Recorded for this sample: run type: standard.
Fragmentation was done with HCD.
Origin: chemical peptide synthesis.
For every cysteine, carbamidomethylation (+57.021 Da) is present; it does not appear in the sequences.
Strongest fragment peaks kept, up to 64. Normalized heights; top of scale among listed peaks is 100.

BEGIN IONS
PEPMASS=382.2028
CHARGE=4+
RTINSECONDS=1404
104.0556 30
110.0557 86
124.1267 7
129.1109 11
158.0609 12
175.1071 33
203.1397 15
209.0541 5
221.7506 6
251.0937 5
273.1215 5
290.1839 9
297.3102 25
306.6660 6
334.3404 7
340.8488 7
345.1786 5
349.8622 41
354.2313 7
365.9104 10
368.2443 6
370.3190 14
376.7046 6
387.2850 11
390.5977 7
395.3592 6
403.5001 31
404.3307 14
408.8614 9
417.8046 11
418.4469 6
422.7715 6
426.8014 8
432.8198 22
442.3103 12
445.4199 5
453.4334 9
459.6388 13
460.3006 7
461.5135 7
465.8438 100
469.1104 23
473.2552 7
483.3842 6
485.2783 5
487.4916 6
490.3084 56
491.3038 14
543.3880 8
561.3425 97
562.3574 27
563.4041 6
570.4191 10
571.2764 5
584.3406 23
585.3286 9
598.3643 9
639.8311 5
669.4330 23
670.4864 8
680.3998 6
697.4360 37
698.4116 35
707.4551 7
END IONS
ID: MVREAQLHASLDR
Confidence in the match: low, 60%
Other possibilities: none close
Observed mass: 1524.782 Da
Annotated peaks: imm. M at 104.06 | y2-NH3 at 273.12 | y11-NH3(2+) at 639.83